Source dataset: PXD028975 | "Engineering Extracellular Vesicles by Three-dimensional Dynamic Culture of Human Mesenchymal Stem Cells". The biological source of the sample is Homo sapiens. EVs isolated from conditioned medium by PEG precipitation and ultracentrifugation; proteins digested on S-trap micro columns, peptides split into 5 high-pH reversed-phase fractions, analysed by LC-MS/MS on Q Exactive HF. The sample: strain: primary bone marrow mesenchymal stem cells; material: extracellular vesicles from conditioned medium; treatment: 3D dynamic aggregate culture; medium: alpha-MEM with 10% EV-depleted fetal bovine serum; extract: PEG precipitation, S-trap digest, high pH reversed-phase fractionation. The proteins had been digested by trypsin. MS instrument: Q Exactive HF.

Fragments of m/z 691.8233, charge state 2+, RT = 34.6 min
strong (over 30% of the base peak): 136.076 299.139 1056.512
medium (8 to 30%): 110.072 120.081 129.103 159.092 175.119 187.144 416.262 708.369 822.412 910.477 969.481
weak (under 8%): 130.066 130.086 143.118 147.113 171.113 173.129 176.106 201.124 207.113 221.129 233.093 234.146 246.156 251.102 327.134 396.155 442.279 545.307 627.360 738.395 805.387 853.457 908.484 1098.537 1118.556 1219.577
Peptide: YYSFNYEGIAR
Reliability: 99%
Modified residues: none; Theoretical neutral mass: 1381.6303 Da; Cleavages seen: 9 of 10; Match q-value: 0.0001; Protein match: Ectonucleotide pyrophosphatase/phosphodiesterase family member 1 (ENPP1, P22413); Taxon: Homo sapiens
Fragment ions:
120.08: Imm-F
136.08: Imm-Y
143.12: internal GI-CO
171.11: internal GI
175.12: y1
233.09: internal YS-H2O
246.16: y2
251.10: internal YS
299.14: a2
327.13: b2
396.16: b3-H2O
416.26: y4
545.31: y5
708.37: y6
805.39: y7-NH3
822.41: y7
969.48: y8
1056.51: y9
1219.58: y10